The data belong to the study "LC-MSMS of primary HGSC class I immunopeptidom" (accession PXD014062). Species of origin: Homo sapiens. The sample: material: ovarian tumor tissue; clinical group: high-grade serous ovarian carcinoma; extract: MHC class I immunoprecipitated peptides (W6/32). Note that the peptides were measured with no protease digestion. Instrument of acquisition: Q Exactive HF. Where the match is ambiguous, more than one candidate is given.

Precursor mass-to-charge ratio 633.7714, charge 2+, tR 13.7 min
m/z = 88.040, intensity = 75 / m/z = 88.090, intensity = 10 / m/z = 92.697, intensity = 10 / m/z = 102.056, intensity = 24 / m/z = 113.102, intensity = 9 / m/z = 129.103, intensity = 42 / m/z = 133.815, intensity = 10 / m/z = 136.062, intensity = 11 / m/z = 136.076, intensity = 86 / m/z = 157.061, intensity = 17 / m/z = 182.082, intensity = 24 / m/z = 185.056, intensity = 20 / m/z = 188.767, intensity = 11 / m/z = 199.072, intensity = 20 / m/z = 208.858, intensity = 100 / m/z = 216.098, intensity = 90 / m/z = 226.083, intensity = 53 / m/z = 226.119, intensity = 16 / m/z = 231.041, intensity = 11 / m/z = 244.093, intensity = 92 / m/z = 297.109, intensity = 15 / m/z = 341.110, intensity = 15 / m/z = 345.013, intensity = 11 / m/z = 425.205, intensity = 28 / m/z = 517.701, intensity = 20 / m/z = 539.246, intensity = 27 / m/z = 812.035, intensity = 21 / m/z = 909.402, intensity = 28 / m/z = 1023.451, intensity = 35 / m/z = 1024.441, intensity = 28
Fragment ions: 88.040 is imm(D); 102.056 is imm(E); 136.076 is imm(Y); 182.082 is y1; 216.098 is a2; 226.083 is b2-H2O; 244.093 is b2; 297.109 is y2; 341.110 is b3-NH3; 425.205 is y3; 539.246 is y4; 909.402 is y7; 1023.451 is y8
Plausible peptides:
1) NENNQQNKDY, almost certain, 99%
Formula: C50H75N17O22
Monoisotopic mass: 1265.5273 Da
Error: +0.8 ppm
Share of listed intensity explained: 62%
Backbone bonds with an ion: 6 of 9
Observed mass: 1265.528 Da
Order not fixed by the main ion series: N1-E2, N4-Q6